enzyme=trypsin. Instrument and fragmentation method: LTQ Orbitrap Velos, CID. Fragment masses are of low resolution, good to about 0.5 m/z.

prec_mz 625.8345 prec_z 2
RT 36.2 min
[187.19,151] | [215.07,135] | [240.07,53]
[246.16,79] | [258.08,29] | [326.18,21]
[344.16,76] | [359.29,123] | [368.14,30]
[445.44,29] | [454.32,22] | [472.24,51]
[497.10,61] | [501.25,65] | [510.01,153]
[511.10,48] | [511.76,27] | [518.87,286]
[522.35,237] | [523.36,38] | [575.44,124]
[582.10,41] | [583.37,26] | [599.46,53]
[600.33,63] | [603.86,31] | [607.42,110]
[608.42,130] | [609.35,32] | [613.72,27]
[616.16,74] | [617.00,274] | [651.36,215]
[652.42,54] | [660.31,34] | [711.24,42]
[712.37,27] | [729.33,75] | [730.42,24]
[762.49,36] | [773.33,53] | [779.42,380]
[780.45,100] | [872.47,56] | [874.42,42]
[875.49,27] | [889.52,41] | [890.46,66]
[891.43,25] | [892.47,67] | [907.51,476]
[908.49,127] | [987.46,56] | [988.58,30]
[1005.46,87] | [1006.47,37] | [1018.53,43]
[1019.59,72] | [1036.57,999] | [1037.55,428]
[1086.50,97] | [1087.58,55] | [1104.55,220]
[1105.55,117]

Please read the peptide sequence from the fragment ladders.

The neutral mass calculated from the precursor m/z 625.8345 and charge 2+ is 1249.654 Da.

y ions in order from the C-terminus, measured from water plus a proton (19.018):
y2 246.16: +227.14 = a mass that would fit A + R, or K/Q + V, or L/I + N
y3 359.29: +113.13 = L/I
y4 522.35: +163.06 = Y
y5 651.36: +129.01 = E
y6 779.42: +128.06 = K/Q
y7 907.51: +128.09 = K/Q
y8 1036.57: +129.06 = E
Difference between MH+ and the last y ion: 214.09 = a mass that would fit D + V, or L/I + T

Reading the b ions from the N-terminus, with a proton (1.007) as the start:
b2 215.07: +214.06 = a mass that would fit D + V, or L/I + T
b3 344.16: +129.09 = E
b4 472.24: +128.08 = K/Q
b5 600.33: +128.09 = K/Q
b6 729.33: +129.00 = E
b7 892.47: +163.14 = Y
b8 1005.46: +112.99 = L/I
b9 1104.55: +99.09 = V
What is left from the last b ion to MH+ less water: 128.10 = K/Q

These singly charged ions give only part of the sequence: {214.06}E(K/Q)(K/Q)EYLV(K/Q). L is written for L/I.

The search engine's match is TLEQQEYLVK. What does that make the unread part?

214.06 = TL (calculated 214.132)
Calculated mass 1249.655 Da; observed 1249.654 Da.

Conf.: 99%
Marked peaks:
  187.19 a2
  215.07 b2
  246.16 y2
  344.16 b3
  359.29 y3
  472.24 b4
  518.87 y8(2+)
  522.35 y4
  523.36 y4+i
  575.44 y9(2+)
  600.33 b5
  617.00 prec-18(2+)
  651.36 y5
  652.42 y5+i
  711.24 b6-18
  729.33 b6
  730.42 b6+i
  762.49 y6-17
  779.42 y6
  780.45 y6+i
  874.42 b7-18
  889.52 y7-18
  890.46 y7-17
  891.43 y7-17+i
  892.47 b7
  907.51 y7
  908.49 y7+i
  987.46 b8-18
  1005.46 b8
  1006.47 b8+i
  1018.53 y8-18
  1019.59 y8-17
  1036.57 y8
  1037.55 y8+i
  1086.50 b9-18
  1104.55 b9
  1105.55 b9+i